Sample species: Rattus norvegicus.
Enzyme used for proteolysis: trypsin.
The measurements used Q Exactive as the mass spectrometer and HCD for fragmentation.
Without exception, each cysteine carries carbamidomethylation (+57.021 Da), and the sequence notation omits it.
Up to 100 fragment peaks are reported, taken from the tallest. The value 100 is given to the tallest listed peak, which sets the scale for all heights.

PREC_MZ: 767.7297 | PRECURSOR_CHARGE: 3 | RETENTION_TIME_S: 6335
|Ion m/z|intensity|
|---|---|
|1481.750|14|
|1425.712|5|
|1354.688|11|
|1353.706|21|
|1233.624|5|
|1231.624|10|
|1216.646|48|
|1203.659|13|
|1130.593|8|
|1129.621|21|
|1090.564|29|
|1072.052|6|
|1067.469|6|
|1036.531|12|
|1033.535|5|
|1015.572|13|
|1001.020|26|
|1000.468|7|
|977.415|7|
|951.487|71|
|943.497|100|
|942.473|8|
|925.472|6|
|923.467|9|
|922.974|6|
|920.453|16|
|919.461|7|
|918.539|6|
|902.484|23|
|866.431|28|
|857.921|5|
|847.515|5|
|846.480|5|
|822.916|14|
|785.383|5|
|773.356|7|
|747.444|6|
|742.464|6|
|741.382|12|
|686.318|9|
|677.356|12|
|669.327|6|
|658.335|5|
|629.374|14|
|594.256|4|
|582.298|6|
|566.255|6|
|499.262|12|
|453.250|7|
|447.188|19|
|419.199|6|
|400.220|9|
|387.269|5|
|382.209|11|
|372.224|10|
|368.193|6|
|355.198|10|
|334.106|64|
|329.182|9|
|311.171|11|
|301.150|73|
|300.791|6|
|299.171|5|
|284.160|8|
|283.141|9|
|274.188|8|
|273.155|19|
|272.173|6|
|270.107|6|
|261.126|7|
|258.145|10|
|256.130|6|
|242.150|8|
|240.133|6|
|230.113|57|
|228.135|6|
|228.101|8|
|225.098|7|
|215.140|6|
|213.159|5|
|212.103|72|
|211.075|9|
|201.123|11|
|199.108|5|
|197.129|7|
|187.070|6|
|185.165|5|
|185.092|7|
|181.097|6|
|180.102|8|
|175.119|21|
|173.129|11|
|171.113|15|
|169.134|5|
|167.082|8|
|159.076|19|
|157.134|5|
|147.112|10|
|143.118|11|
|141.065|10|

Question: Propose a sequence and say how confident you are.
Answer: ASAAVGLSYGAHSNLCINQIVR
Assignment confidence: confident, 99%
Also possible: -

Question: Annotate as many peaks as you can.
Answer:
b2-H2O: 141.065
int AV-CO: 143.118
b2: 159.076
int AV: 171.113
int LS-CO: 173.129
y1: 175.119
int IV-CO: 185.165
int LS: 201.123
b3-H2O: 212.103
int IV: 213.159
int HS: 225.098
int NL: 228.135
b3: 230.113
int GLS-H2O: 240.133
int QI: 242.150
int GLS: 258.145
a4: 273.155
y2: 274.188
b4-H2O: 283.141
int AAVG: 299.171
b4: 301.150
int SAAV: 329.182
a5: 372.224
b5-H2O: 382.209
y3: 387.269
b5: 400.220
y5: 629.374
y11^2: 677.356
y13^2: 741.382
y6: 742.464
y14^2: 822.916
y15-NH3^2: 857.921
y15^2: 866.431
y7: 902.484
y16^2: 922.974
y16^2 13C: 923.467
y17-H2O^2: 942.473
y17^2: 951.487
y18^2: 1001.020
y8: 1015.572
y19^2: 1036.531
y20^2: 1072.052
y9: 1129.621
y10: 1216.646
y11: 1353.706
y13: 1481.750